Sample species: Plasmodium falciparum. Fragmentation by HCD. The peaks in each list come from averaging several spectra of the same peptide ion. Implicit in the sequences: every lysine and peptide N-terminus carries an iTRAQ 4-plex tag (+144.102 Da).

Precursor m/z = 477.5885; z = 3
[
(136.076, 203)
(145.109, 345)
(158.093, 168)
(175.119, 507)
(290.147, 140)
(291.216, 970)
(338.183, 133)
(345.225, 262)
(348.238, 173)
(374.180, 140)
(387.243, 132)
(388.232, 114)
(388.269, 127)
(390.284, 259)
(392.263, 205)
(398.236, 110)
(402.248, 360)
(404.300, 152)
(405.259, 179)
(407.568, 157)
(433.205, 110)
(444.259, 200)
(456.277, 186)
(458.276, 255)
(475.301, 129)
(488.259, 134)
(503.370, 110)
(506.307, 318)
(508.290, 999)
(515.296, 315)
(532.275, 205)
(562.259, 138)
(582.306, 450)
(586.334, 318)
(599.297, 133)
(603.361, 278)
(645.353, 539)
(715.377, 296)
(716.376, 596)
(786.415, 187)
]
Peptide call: LAEQEAHYAVR (confidence 0.99)
Molecular formula: C60[13C]3H99N18[15N]O19
Cleavages seen: 7 of 10
Fragment assignments:
mz,ion
508.290,y4
645.353,y5
175.119,y1
145.109,whole tag
586.334,b4
715.377,b5
345.225,y3
458.276,b3
136.076,Y immonium
786.415,b6
158.093,y1-NH3